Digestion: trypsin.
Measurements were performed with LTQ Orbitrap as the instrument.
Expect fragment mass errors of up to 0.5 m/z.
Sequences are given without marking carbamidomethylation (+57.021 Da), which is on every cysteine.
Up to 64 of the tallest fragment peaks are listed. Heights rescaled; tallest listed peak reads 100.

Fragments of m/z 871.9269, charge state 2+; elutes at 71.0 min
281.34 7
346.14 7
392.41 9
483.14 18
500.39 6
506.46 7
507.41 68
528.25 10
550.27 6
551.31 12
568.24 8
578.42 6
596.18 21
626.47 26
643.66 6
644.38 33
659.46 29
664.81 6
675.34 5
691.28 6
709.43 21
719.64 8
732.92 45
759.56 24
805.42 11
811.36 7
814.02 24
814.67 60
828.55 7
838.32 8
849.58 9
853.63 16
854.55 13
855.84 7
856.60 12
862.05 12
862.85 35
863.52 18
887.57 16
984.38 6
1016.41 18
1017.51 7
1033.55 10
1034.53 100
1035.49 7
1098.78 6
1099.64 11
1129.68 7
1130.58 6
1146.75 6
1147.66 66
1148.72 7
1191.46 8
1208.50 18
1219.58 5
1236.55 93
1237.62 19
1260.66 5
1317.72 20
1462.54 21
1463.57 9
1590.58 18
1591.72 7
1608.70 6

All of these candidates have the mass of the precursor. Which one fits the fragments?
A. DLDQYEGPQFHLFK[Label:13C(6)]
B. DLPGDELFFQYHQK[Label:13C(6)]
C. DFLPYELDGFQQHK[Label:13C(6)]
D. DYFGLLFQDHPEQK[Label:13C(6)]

Option D. Matched b and y ions per candidate: 3 for A, 8 for B, 2 for C and 21 for D.

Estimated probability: 0.99
Labelled peaks:
y2	281.34
y4	507.41
y5	644.38
y6	759.56
y7	887.57
y8	1034.53
y9	1147.66
y10	1260.66
y11	1317.72
y11^2+	659.46
y12^2+	732.92
y13^2+	814.67
b4	483.14
b5	596.18
b6	709.43
b7	856.60
b8	984.38
b9	1099.64
b10	1236.55
b12	1462.54
b13	1590.58
y5-H2O	626.47
y8-H2O	1016.41
y9-H2O	1129.68
y13-H2O^2+	805.42
b5-H2O	578.42
b6-H2O	691.28
b7-H2O	838.32
b10-NH3	1219.58
a5	568.24
a7	828.55
a10	1208.50
prec-H2O^2+	862.85
y8 iso1	1035.49
y9 iso1	1148.72
b10 iso1	1237.62
b12 iso1	1463.57
b13 iso1	1591.72